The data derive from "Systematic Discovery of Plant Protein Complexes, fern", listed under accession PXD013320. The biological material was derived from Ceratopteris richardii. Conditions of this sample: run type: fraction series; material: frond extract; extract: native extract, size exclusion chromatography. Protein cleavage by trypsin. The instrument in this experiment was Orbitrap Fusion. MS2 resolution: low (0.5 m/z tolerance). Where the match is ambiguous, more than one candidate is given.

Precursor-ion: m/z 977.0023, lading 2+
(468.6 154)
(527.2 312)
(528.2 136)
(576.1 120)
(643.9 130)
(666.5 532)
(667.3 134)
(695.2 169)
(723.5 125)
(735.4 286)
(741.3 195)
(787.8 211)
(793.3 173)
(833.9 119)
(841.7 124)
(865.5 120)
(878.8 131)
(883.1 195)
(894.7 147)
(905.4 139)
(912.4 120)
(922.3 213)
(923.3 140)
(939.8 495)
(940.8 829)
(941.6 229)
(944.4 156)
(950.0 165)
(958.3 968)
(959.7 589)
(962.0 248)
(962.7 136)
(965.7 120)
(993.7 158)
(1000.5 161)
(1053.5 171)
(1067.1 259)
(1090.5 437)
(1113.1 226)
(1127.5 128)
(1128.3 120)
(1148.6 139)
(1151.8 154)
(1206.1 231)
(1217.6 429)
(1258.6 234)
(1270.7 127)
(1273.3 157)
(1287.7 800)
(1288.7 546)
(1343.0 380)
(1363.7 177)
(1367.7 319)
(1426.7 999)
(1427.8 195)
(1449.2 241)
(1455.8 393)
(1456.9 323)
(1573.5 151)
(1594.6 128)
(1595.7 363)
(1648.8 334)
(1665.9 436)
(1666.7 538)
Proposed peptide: EVAPTPAPPTEPAPAPAAPTA
Confidence in the match: 90%
Could also be: none in contention
Molecular formula: C88H137N21O29 | Theoretical neutral mass: 1951.9891 Da | Precursor error: +0.5 ppm | Bond coverage: 6 of 20 | Protein match: Uncharacterized protein (KP509_09G022000, A0A8T2TYN5) | Location: 252-272 | Observed mass: 1951.990 Da | Residues whose order the peaks leave open: E1-T5, P6-A7, P8-E11, P12-A13, P14-A15, P16-A18, P19-A21
Fragment matches: 1426.7 -> b15, 1287.7 -> y14, 1288.7 -> y14 iso1, 1666.7 -> b18 iso1, 666.5 -> b7, 1090.5 -> b11, 1665.9 -> b18, 1455.8 -> y16, 1456.9 -> y16 iso1, 527.2 -> y6, 735.4 -> a8, 1258.6 -> b13, 1427.8 -> b15 iso1, 695.2 -> y8, 528.2 -> y6 iso1, 667.3 -> b7 iso1